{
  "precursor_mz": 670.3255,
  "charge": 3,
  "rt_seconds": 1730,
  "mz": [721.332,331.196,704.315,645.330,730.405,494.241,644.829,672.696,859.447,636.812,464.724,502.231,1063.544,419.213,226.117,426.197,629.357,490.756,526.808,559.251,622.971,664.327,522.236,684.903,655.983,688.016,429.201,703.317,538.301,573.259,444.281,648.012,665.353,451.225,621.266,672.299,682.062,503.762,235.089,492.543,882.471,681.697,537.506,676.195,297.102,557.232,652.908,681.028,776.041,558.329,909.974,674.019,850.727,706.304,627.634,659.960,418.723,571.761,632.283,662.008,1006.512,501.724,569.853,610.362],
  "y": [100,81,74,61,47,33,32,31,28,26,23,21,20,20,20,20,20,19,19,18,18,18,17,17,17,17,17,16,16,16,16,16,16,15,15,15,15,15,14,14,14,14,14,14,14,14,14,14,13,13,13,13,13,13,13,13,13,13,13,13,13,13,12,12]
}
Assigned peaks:
331.196 y3+ +PSK
444.281 y4+ +L
558.329 y5+ +N
629.357 y6+ +A
730.405 y7+ +T
859.447 y8+ +E
1006.512 y9+ +F
503.762 y9++
1063.544 y10+ +G
644.829 y12++ +PQ
721.332 b6+
502.231 b9++ +PQG
426.197 b4-NH3+
557.232 b5-NH3+
703.317 b6-H2O+
704.315 b6-NH3+
464.724 b8-H2O++
664.327 precursor-H2O+++
226.117 PQ internal
522.236 KDMF internal
559.251 PQGFE internal
Shortlist:
1. QAKDMFPQGFETANLPSK (probable)
Monoisotopic mass: 2007.9724 Da
Matched intensity: 46%
Bonds covered: 9 of 17
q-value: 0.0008
Measured neutral mass: 2007.955 Da
Residues the ladder does not order: Q1-F6, P7-Q8, P16-K18

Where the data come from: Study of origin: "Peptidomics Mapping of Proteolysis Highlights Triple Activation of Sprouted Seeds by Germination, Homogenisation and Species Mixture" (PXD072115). The peptides were measured on timsTOF Pro.